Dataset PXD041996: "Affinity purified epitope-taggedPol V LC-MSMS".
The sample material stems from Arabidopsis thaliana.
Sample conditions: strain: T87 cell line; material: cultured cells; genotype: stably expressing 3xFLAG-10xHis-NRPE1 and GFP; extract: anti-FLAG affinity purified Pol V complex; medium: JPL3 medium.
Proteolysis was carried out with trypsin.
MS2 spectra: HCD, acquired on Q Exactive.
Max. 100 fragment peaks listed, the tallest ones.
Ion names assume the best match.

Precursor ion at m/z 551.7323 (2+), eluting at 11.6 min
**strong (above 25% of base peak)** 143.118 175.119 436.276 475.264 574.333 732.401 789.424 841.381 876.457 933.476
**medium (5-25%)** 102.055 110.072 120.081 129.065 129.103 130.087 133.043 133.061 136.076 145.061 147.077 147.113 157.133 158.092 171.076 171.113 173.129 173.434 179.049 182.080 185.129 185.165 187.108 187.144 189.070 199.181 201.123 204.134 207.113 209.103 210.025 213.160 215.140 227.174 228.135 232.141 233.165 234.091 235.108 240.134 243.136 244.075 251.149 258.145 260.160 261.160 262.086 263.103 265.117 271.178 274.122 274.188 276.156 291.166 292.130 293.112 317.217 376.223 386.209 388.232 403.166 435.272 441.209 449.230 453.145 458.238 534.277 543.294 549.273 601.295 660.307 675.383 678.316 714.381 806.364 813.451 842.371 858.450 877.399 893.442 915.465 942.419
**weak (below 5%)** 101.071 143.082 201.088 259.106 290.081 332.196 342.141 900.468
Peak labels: 147.113 (y(1)); 276.156 (y(2)); 549.273 (y(4)); 678.316 (y(5)); 841.381 (y(6)); 942.419 (y(7)); 262.086 (b(2)); 129.103 (y(1)-H2O); 130.087 (y(1)-NH3); 258.145 (y(2)-H2O); 660.307 (y(5)-H2O); 244.075 (b(2)-H2O); 133.043 (a(1)); 234.091 (a(2)); 102.055 (imm(E)); 136.076 (imm(Y))
Suggested sequence: C[Carbamidomethyl]TYEC[Carbamidomethyl]LEK (confidence 90%)
PTMs: carbamidomethylation on C1 and carbamidomethylation on C5
Formula: C45H71N11O17S2
Calculated monoisotopic mass: 1101.4471 Da
Precursor mass error: +2.7 ppm
Cleavages seen: 6 of 7
Order not shown by the fragments: C5-L6